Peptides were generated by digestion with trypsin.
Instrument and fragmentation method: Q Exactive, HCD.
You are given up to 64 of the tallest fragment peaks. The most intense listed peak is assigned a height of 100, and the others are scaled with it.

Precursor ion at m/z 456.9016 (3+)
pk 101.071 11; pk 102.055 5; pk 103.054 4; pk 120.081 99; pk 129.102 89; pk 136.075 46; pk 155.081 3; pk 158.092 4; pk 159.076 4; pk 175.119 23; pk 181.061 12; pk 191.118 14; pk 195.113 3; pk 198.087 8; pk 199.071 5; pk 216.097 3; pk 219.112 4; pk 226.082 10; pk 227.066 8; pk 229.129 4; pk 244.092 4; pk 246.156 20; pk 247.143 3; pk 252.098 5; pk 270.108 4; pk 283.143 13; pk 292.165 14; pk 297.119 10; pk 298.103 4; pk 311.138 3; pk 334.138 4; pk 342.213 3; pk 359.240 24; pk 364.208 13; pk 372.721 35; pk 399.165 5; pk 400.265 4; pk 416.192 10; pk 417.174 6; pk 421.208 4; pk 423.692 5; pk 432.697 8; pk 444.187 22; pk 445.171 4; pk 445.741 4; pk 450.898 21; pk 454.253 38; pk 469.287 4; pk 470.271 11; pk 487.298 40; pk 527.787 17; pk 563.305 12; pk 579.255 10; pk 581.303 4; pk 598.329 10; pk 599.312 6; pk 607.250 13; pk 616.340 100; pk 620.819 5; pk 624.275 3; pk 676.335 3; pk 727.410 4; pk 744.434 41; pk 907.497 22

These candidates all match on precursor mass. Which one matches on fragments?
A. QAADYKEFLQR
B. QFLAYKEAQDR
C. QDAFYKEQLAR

C, namely QDAFYKEQLAR. Ion matches (b and y): 2 for A, 2 for B and 13 for C.

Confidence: confident
Ion assignments:
| m/z | ion |
|---|---|
| 175.119 | y1 |
| 246.156 | y2 |
| 359.240 | y3 |
| 487.298 | y4 |
| 616.340 | y5 |
| 744.434 | y6 |
| 372.721 | y6²⁺ |
| 907.497 | y7 |
| 454.253 | y7²⁺ |
| 527.787 | y8²⁺ |
| 563.305 | y9²⁺ |
| 620.819 | y10²⁺ |
| 244.092 | b2 |
| 158.092 | y1-NH3 |
| 229.129 | y2-NH3 |
| 342.213 | y3-NH3 |
| 469.287 | y4-H2O |
| 470.271 | y4-NH3 |
| 598.329 | y5-H2O |
| 599.312 | y5-NH3 |
| 727.410 | y6-NH3 |
| 364.208 | y6-NH3²⁺ |
| 445.741 | y7-NH3²⁺ |
| 226.082 | b2-H2O |
| 227.066 | b2-NH3 |
| 297.119 | b3-H2O |
| 298.103 | b3-NH3 |
| 444.187 | b4-H2O |
| 445.171 | b4-NH3 |
| 607.250 | b5-H2O |
| 432.697 | b7-H2O²⁺ |
| 101.071 | a1 |
| 216.097 | a2 |
| 450.898 | precursor-H2O³⁺ |
| 191.118 | internal-AF-CO |
| 219.112 | internal-AF |
| 283.143 | internal-FY-CO |
| 292.165 | internal-YK |
| 311.138 | internal-FY |
| 334.138 | internal-DAF |
| 421.208 | internal-YKE |
| 102.055 | imm(E) |
| 120.081 | imm(F) |
| 136.075 | imm(Y) |